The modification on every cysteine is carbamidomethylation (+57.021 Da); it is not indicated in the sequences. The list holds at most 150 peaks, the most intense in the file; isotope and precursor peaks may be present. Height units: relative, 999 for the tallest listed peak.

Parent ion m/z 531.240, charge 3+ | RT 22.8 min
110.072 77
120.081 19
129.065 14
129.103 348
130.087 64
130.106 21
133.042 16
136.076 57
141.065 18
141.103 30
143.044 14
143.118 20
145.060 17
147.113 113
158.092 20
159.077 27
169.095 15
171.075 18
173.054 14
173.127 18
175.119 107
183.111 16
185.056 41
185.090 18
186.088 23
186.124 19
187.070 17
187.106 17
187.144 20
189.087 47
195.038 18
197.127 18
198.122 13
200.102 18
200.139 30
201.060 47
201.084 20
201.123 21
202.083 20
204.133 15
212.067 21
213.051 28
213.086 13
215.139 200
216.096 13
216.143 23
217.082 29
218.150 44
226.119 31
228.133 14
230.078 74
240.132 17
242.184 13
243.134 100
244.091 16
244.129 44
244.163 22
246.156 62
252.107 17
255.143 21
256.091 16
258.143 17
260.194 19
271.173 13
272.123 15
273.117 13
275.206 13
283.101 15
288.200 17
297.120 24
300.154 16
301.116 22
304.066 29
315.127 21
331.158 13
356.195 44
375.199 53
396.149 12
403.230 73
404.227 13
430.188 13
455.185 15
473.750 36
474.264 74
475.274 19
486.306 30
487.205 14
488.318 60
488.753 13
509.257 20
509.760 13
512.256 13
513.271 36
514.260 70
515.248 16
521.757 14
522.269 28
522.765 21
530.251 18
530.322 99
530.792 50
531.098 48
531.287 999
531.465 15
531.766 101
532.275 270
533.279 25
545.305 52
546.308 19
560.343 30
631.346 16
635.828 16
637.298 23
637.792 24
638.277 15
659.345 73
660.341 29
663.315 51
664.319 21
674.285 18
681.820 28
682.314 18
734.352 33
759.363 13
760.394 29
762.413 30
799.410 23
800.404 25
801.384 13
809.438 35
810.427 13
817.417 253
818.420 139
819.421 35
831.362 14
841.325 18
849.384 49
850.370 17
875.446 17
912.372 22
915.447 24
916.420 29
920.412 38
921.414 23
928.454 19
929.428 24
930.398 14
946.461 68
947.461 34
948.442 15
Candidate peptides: {"DNAQDKADAMEGQAK": "firm, 99%"}
PTMs: none; From protein: Tropomyosin (GEV33_007527, A0A482D3R9); Protein positions: 16-30; Species: Tenebrio molitor; Residues whose order the peaks leave open: D1-N2, Q4-K6, M10-E11, G12-Q13
Explained peaks: {"129.103": "y1-18", "130.087": "y1-17", "130.106": "y1-18 13C", "147.113": "y1", "200.139": "y2-18", "201.123": "y2-17", "202.083": "a2", "212.067": "b2-18", "213.051": "b2-17", "218.150": "y2", "230.078": "b2", "273.117": "a3", "283.101": "b3-18", "301.116": "b3", "403.230": "y4", "514.260": "y5-18", "515.248": "y5-17", "637.298": "y12-18^2", "637.792": "y12-17^2", "663.315": "y6", "664.319": "y6 13C", "681.820": "y13^2", "734.352": "y7", "831.362": "y8-18", "849.384": "y8", "912.372": "b9-17", "920.412": "y9", "921.414": "y9 13C"}
Probable co-eluting peptide: LEGTNAVEAR [z=2] - y1 175.119, b2 243.134, y2 246.156, b3 300.154, y3 375.199, y4 474.264, y5 545.305, y6 659.345, y7 760.394, y8 817.417, y9 946.461

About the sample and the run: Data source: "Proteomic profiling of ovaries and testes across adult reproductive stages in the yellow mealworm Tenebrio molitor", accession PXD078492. Source species: Tenebrio molitor. Recorded for this sample: material: ovary; time: 1 days post-eclosion. Proteolytic enzyme: trypsin. These are HCD spectra acquired on Q Exactive HF.